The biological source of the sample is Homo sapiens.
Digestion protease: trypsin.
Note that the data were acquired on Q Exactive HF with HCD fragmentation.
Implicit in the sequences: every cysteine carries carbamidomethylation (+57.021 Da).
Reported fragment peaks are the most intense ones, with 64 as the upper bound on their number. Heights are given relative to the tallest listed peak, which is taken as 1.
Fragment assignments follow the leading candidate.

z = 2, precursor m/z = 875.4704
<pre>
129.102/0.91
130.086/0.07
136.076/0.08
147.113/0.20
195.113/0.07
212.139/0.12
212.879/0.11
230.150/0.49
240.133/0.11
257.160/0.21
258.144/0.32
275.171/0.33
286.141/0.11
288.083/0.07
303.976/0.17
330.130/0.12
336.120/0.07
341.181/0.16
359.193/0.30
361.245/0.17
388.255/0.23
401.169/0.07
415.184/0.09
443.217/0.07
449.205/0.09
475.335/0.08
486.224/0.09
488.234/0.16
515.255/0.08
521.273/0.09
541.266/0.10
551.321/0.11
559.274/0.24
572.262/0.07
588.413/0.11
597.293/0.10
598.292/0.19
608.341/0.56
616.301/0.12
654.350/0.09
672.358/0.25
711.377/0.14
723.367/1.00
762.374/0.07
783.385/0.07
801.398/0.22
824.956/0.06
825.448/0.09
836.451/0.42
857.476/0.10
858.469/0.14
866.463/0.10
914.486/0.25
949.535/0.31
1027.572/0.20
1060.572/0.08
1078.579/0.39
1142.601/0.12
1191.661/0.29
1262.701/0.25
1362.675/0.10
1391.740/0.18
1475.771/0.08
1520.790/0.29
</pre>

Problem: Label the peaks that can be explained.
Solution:
147.113 y1 +K
275.171 y2 +Q
388.255 y3 +I
551.321 y4 +Y
608.341 y5 +G
723.367 y6 +N(deam)
836.451 y7 +I
949.535 y8 +L
1078.579 y9 +E
1191.661 y10 +L
1262.701 y11 +A
1391.740 y12 +E
1520.790 y13 +E
824.956 y14(2+) +K
230.150 b2 +TK
359.193 b3 +E
488.234 b4 +E
559.274 b5 +A
672.358 b6 +L
801.398 b7 +E
914.486 b8 +L
1027.572 b9 +I
1142.601 b10 +N(deam)
1362.675 b12 +GY
1475.771 b13 +I
129.102 y1-H2O
130.086 y1-NH3
257.160 y2-H2O
258.144 y2-NH3
1060.572 y9-H2O
212.139 b2-H2O
341.181 b3-H2O
541.266 b5-H2O
654.350 b6-H2O
783.385 b7-H2O
866.463 prec-H2O(2+)
286.141 int(IN(deam)G)
330.130 int(EEA)
336.120 int(N(deam)GY)
443.217 int(EEAL)
449.205 int(IN(deam)GY)
136.076 immonium Y

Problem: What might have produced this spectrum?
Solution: TKEEALELIN(deam)GYIQK
Conf.: very high, 99%
Alternatives: -

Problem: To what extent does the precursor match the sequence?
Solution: The calculated m/z is 875.4671, so the error is +3.8 ppm.

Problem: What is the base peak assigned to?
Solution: That peak, m/z 723.367, is y6: the last 6 residues (NGYIQK), charge 1+.

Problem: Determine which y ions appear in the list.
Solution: y1, y2, y3, y4, y5, y6, y7, y8, y9, y10, y11, y12, y13 and y14.